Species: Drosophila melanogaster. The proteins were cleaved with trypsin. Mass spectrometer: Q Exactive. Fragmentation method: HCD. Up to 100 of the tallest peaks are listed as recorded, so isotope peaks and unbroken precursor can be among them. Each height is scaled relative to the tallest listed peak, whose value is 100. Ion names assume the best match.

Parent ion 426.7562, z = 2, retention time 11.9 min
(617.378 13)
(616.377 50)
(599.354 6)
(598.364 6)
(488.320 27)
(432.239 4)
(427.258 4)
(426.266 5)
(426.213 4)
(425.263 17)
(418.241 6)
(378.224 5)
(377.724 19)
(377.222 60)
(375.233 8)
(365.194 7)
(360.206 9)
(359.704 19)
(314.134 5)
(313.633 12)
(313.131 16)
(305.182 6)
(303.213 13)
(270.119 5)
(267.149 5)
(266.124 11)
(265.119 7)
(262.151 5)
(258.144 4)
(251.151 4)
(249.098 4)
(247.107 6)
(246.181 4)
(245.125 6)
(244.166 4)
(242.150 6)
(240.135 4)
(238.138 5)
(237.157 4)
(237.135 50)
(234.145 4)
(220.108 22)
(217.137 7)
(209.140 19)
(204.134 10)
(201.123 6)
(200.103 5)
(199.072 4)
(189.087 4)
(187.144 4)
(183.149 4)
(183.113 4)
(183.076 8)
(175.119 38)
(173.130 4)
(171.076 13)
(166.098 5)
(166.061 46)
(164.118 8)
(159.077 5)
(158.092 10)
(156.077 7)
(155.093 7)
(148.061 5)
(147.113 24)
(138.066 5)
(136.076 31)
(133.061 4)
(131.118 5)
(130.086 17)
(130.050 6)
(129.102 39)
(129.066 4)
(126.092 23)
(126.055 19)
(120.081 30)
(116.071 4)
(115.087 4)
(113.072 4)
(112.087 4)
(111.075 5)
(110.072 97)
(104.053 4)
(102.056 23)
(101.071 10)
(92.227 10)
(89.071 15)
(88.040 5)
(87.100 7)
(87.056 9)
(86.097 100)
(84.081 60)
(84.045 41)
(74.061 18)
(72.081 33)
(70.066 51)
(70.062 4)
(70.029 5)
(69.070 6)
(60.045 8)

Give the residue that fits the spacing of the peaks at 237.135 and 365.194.
Observed difference: 128.059. Matching residue: glutamine (Q). Residue mass: 128.059.

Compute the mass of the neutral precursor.
851.498 Da, found by subtracting 1.00728 from the m/z and multiplying the difference by 2.

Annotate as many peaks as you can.
86.097 (Imm-L/I); 110.072 (Imm-H); 377.222 (y6^2); 237.135 (b2); 616.377 (y5); 84.045 (Imm-Q-17); 175.119 (y1); 72.081 (Imm-V); 488.320 (y4); 209.140 (a2); 377.724 (y6^2+i); 617.378 (y5+i); 101.071 (Imm-Q); 158.092 (y1-17); 375.233 (y3); 60.045 (Imm-S); 365.194 (b3); 87.100 (Imm-L/I+i); 245.125 (y2-17); 598.364 (y5-18); 599.354 (y5-17); 418.241 (precursor-17^2); 238.138 (b2+i); 111.075 (Imm-H+i); 262.151 (y2); 378.224 (y6^2+2i); 112.087 (Imm-R-17)

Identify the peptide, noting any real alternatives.
#1 VHQLLSR, probability 99%

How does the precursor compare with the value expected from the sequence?
Theoretical m/z = 426.7561, thus error = +0.1 ppm.

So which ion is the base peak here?
The peak at m/z 86.097 comes from Imm-L/I, that is, the immonium ion of leucine or isoleucine.